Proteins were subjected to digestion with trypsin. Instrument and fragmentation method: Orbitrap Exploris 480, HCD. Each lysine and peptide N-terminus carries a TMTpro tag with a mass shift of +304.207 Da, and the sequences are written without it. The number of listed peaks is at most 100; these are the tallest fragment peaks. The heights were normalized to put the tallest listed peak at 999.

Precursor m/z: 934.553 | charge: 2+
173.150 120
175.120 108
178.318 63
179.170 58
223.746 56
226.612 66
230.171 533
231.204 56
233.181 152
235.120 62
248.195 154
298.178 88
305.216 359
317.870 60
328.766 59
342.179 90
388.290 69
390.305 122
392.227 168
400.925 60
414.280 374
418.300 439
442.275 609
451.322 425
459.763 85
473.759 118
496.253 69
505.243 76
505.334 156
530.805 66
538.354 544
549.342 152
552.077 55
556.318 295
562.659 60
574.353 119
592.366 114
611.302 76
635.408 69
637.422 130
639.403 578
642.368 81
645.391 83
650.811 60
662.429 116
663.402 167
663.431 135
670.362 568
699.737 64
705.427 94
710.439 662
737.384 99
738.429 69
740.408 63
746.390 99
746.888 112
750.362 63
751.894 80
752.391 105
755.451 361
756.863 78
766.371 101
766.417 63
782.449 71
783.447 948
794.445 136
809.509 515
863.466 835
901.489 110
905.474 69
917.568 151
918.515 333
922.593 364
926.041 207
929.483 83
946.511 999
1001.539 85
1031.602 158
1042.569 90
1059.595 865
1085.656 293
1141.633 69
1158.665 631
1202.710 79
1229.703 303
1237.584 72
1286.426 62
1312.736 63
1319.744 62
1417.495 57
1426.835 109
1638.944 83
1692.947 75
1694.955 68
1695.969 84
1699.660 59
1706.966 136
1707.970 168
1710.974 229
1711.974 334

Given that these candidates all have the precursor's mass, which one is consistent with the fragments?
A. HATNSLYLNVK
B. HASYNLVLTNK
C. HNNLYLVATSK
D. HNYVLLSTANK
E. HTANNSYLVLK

(C)

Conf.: confident
Annotation:
  946.511 b5
  783.447 b4
  1059.595 b6
  710.439 y4
  1158.665 b7
  442.275 b1
  639.403 y3
  670.362 b3
  538.354 y2
  809.509 y5
  451.322 y1
  414.280 a1
  922.593 y6
  755.451 a4
  305.216 intact tag
  918.515 a5
  1229.703 b8
  556.318 b2
  1085.656 y7
  926.041 prec-17(2+)
  1031.602 a6
  473.759 b5(2+)
  1426.835 y10
  342.179 int(NNL)
  1042.569 b6-17
  929.483 b5-17
  642.368 a3
  505.243 int(NNLY)
  1141.633 b7-17
  1312.736 b9-18
  766.417 b4-17